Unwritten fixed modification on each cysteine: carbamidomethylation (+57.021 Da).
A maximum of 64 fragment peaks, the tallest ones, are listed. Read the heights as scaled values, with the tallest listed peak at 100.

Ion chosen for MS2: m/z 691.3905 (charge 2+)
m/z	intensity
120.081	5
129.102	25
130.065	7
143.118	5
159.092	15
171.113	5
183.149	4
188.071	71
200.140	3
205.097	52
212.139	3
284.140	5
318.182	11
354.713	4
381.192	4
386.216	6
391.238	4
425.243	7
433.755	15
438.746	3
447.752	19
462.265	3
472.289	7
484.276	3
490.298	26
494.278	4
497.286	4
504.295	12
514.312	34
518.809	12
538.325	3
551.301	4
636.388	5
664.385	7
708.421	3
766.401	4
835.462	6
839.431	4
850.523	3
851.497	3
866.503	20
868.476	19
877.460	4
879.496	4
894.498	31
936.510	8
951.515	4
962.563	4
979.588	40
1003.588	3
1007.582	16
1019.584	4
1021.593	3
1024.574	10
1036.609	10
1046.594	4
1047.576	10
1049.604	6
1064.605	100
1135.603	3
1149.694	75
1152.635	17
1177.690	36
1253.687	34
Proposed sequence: KTQRPPWIGLW (99%)
Mods: none
Calculated monoisotopic mass: 1380.7666 Da
Error: -0.1 ppm
Bond coverage: 9 of 10
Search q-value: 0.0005
Source protein: Complex I-B14.7 (nduf-11, Q17512)
Protein's organism: Caenorhabditis elegans
Residues the ladder does not order: none
What each peak is:
143.118 internal IG-CO
159.092 immonium W
171.113 internal IG
205.097 y1
212.139 b2-H2O
284.140 internal PW
318.182 y2
354.713 b6++
381.192 internal PPW
386.216 internal TQR
438.746 b7-H2O++
447.752 b7++
494.278 internal PPWI
497.286 b4-NH3
504.295 b8++
514.312 b4
551.301 internal PPWIG
664.385 internal PPWIGL
708.421 b6
866.503 a7
868.476 y7
894.498 b7
979.588 a8
1007.582 b8
1024.574 y8
1036.609 a9
1046.594 b9-H2O
1047.576 b9-NH3
1064.605 b9
1135.603 y9-NH3
1149.694 a10
1152.635 y9
1177.690 b10
1253.687 y10

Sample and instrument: In terms of species, the sample is from Caenorhabditis elegans. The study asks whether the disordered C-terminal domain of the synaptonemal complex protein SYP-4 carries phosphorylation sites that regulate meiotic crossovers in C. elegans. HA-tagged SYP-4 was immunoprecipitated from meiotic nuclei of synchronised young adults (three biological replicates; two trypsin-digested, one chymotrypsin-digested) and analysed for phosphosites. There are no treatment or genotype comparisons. Sample details: strain: syp-4::ha(ie29); gfp::cosa-1(meIs8); genotype: HA-tagged SYP-4, GFP-tagged COSA-1; material: meiotic nuclei from germline; time: young adult (48 hours after L1); medium: peptone-enriched nematode growth medium with E. coli OP50; treatment: bait: anti-HA antibody (SYP-4::HA); extract: anti-HA immunoprecipitation, in-gel digestion. Proteolysis: chymotrypsin.